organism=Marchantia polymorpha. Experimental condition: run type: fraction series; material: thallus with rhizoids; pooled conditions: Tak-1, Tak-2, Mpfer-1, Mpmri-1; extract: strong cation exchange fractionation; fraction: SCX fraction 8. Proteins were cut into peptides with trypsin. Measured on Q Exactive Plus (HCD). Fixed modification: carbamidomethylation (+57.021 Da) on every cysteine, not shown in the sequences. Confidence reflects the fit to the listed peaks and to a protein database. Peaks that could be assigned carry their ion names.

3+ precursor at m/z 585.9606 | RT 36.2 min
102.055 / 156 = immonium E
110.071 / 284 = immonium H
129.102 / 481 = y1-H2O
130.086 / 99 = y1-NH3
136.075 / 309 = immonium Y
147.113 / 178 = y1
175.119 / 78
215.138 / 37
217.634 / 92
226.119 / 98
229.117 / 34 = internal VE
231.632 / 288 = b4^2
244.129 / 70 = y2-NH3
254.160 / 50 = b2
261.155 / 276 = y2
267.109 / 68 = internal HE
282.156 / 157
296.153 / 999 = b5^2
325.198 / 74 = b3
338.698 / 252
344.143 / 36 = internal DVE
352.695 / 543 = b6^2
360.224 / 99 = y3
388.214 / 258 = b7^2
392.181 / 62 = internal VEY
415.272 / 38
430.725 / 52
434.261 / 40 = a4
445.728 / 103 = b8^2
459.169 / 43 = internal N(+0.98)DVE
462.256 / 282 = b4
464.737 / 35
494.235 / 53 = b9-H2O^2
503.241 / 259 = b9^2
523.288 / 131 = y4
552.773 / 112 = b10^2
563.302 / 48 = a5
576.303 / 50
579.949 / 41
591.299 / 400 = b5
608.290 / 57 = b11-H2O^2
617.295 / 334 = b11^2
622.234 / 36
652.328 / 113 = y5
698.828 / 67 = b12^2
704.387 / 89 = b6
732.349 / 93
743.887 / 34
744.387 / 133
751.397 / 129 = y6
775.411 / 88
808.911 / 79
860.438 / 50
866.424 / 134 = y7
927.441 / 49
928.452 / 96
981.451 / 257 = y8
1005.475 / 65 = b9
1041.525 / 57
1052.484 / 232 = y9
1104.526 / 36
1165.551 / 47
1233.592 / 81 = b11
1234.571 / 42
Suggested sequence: RPAHELAN(+0.98)DVEYVNK, confident
PTMs: deamidation on N8; Elemental formula: C76H118N22O26; Bonds covered: 13 of 14; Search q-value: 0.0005; Residues the ladder does not order: R1-P2